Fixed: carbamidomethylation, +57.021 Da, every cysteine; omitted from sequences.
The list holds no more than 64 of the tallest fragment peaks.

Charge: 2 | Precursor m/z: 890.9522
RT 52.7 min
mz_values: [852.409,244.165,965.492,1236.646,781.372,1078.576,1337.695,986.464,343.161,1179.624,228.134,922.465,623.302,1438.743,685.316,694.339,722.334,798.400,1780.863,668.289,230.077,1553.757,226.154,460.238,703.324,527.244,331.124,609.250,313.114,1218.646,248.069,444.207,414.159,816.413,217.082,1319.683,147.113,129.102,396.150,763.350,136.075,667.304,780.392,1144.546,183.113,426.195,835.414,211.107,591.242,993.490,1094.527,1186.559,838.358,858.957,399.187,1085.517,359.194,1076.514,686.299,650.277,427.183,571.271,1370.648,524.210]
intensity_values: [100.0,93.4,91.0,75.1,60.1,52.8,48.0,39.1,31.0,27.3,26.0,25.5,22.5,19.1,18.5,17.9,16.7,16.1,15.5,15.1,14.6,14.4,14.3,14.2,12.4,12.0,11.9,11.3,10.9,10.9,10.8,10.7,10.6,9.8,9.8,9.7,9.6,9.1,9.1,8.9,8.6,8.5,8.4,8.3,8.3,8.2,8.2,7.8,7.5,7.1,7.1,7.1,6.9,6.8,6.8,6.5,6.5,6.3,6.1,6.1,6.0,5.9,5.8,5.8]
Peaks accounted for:
  147.113 y1 +K
  244.165 y2 +P
  359.194 y3 +D
  460.238 y4 +T
  623.302 y5 +Y
  694.339 y6 +A
  781.372 y7 +S
  852.409 y8 +A
  965.492 y9 +I
  1078.576 y10 +L
  1179.624 y11 +T
  1236.646 y12 +G
  1337.695 y13 +T
  1438.743 y14 +T
  1553.757 y15 +D
  228.134 b2 +IN
  343.161 b3 +D
  444.207 b4 +T
  703.324 b7 +TGT
  816.413 b8 +L
  129.102 y1-H2O
  226.154 y2-H2O
  1218.646 y12-H2O
  1319.683 y13-H2O
  211.107 b2-NH3
  426.195 b4-H2O
  427.183 b4-NH3
  527.244 b5-H2O
  685.316 b7-H2O
  686.299 b7-NH3
  798.400 b8-H2O
  217.082 internal-DT
  230.077 internal-ND
  313.114 internal-NDT-H2O
  331.124 internal-NDT
  136.075 Y immonium
Sequence: INDTTGTLIASAYTDPK, 0.99
PTMs: none
Molecular formula: C77H125N19O29
Mass error: +0.4 ppm
Cleavages seen: 15 of 16
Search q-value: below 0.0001
Protein's organism: Sordaria macrospora
Termini: one end was not made by the enzyme
Order taken from the database: I1-N2

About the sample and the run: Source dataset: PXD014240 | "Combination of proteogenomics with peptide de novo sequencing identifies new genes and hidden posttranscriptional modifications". The sample material stems from Sordaria macrospora. Sample details: strain: R19027 (wild type); genotype: wild type; genome: PRJNA391581; material: mycelium; time: 7 days; medium: BMM liquid medium; method: trypsin digestion, pH 8. The protease used was trypsin.